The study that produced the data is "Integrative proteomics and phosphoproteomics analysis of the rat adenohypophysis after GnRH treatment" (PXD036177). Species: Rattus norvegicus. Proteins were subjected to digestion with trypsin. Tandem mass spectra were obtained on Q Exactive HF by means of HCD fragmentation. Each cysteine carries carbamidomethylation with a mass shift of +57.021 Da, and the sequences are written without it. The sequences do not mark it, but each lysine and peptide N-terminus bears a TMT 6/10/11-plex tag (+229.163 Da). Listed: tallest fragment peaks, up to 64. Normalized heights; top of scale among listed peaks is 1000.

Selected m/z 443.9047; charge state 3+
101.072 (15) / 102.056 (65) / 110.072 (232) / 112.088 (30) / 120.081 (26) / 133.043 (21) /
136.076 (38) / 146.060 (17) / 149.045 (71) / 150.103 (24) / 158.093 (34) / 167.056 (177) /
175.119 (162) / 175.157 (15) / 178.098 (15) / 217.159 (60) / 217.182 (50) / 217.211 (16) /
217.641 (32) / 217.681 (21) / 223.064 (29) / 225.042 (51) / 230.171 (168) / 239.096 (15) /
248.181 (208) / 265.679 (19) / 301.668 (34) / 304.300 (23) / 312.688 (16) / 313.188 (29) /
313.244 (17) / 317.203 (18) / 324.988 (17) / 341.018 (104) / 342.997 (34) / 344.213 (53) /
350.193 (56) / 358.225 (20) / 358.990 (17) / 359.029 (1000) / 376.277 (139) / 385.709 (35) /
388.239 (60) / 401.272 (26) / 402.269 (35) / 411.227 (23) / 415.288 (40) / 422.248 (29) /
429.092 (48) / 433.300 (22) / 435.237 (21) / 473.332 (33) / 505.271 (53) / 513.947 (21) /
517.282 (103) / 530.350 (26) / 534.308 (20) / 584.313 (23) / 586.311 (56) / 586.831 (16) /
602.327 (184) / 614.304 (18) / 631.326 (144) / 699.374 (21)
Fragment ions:
m/z 102.06: immonium E
m/z 112.09: immonium R-NH3
m/z 158.09: y1-NH3
m/z 175.12: y1
m/z 230.17: tag ion
m/z 301.67: y6²⁺
m/z 317.20: b1
m/z 350.19: y7²⁺
m/z 388.24: b2
m/z 505.27: y5
m/z 517.28: b3
m/z 584.31: y6-H2O
m/z 602.33: y6
m/z 614.30: b4-NH3
m/z 631.33: b4
m/z 699.37: y7
Putative IDs:
1) SAENPPSGSVR [99%]
Elemental formula: C52[13C]4H93N16[15N]O20
Calculated mass: 1328.6887 Da
Precursor error: +2.7 ppm
Intensity explained: 28%
Bonds covered: 7 of 10
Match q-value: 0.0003
Protein: Mortality factor 4-like protein 2 (Morf4l2, Q6QI89)
Species: Rattus norvegicus
Order taken from the database: S7-V10